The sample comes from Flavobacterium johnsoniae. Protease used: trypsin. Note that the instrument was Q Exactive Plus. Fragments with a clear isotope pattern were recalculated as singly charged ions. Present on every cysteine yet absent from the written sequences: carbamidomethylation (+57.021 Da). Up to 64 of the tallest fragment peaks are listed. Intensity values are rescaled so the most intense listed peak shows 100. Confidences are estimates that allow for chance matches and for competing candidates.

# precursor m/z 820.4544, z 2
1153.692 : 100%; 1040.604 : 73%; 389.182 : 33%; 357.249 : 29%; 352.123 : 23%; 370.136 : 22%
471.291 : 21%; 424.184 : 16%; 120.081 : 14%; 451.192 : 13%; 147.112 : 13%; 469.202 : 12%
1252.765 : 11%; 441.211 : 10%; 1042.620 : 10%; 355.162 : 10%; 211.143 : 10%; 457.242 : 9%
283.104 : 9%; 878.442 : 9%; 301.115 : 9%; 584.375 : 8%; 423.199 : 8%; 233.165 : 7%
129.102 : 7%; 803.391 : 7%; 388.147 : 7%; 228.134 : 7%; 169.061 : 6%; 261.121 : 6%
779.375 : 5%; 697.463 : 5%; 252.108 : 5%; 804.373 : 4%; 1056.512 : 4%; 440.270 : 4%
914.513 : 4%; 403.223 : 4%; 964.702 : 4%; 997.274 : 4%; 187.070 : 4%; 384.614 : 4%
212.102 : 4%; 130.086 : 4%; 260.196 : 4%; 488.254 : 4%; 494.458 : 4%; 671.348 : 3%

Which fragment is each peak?
147.112 [y(1) +K]; 260.196 [y(2) +I]; 357.249 [y(3) +P]; 471.291 [y(4) +N]; 584.375 [y(5) +L]; 697.463 [y(6) +I]; 1040.604 [y(9) +SQQ]; 1153.692 [y(10) +I]; 1252.765 [y(11) +V]; 187.070 [b(2) +EG]; 301.115 [b(3) +N]; 388.147 [b(4) +S]; 1056.512 [b(10)]; 129.102 [y(1)-H2O]; 130.086 [y(1)-NH3]; 169.061 [b(2)-H2O]; 283.104 [b(3)-H2O]; 370.136 [b(4)-H2O]; 469.202 [b(5)-H2O]; 211.143 [internal PI]; 212.102 [internal NP]; 228.134 [internal LN]; 457.242 [internal ISQQ]

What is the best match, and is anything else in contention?
EGNSVISQQILNPIK
Match confidence: 0.99

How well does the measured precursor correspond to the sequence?
m/z (calc) = 820.4543; error = +0.1 ppm.

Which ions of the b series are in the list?
b2, b3, b4 and b10.